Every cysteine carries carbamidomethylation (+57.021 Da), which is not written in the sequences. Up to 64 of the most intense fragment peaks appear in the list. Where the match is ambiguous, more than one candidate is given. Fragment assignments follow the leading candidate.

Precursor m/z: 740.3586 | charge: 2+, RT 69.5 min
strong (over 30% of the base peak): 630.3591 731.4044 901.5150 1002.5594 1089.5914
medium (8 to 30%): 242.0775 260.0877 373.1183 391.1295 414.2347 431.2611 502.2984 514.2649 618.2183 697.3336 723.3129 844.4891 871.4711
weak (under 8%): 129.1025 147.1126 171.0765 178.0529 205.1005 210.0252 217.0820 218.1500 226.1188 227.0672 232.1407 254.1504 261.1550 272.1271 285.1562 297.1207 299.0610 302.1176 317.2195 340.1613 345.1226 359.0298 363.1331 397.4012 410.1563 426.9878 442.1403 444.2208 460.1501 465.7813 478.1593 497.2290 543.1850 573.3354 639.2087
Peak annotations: y1-H2O (129.10) | y1 (147.11) | y2 (218.15) | b2-H2O (242.08) | b2 (260.09) | int ANV (285.16) | y3 (317.22) | a3 (363.13) | b3-H2O (373.12) | b3 (391.13) | y4-NH3 (414.23) | y4 (431.26) | b4-H2O (460.15) | b4 (478.16) | y5 (502.30) | y6 (573.34) | b6-H2O (618.22) | y7 (630.36) | y8 (731.40) | y9 (844.49) | y10 (901.52) | y11 (1002.56) | y12 (1089.59)
Putative peptide: [Carbamyl]-DTMSTGLTGAANVAK
Assignment confidence: 85%
Other possibilities: nothing close
Calculated mass: 1478.7035 Da
Intensity explained: 81%
Backbone bonds with an ion: 13 of 14
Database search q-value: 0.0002
Taxon: Homo sapiens
Neutral mass: 1478.703 Da
Order not shown by the fragments: D1-T2

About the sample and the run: The sample derives from Homo sapiens. Recorded for this sample: clinical group: ovarian cancer metastasis; extract: ECM enrichment, urea solubilization, trypsin digest. The digestion used trypsin. Source instrument: Q Exactive.